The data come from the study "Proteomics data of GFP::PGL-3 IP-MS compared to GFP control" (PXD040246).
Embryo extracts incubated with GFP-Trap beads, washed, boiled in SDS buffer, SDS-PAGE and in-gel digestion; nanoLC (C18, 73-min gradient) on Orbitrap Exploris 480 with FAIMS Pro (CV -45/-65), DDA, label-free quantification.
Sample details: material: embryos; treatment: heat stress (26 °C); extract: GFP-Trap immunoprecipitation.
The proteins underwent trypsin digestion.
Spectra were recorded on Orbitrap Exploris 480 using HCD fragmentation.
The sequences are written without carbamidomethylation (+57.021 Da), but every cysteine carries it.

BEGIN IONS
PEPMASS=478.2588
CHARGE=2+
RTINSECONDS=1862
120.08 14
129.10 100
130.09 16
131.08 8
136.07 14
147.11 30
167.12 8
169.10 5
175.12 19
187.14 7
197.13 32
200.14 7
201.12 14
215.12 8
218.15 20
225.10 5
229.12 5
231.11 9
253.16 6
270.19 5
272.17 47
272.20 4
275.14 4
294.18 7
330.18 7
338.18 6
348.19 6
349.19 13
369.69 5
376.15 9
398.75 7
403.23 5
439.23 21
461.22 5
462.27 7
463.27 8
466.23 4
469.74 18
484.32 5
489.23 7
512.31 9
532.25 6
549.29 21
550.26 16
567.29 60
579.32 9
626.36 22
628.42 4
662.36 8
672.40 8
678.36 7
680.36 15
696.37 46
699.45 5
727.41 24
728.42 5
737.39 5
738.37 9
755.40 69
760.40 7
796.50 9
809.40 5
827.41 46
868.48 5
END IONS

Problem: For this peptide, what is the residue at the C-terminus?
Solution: Lysine (K)

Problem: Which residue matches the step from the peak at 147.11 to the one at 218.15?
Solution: Difference 71.04, in line with alanine (A) (residue mass 71.04).

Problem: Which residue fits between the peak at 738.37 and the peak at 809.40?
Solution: Peak-to-peak difference 71.03; matches alanine (A), residue mass 71.04.

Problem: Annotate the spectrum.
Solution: 147.11 -> y(1), 218.15 -> y(2), 349.19 -> y(3), 462.27 -> y(4), 696.37 -> y(6), 827.41 -> y(7), 738.37 -> b(6), 369.69 -> b(6)(2+), 809.40 -> b(7), 129.10 -> y(1)-18, 130.09 -> y(1)-17, 200.14 -> y(2)-18, 201.12 -> y(2)-17, 678.36 -> y(6)-18, 469.74 -> precursor-17(2+), 330.18 -> int FSL-18, 348.19 -> int FSL, 120.08 -> Imm-F

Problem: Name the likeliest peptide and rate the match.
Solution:
  KMFSLMAK (99%)

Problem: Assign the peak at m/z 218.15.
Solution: The identity of the m/z 218.15 peak is y(2): the last 2 residues (AK), charge 1+.

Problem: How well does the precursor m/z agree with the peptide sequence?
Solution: Theory gives m/z 478.2588; the error is then 0.0 ppm.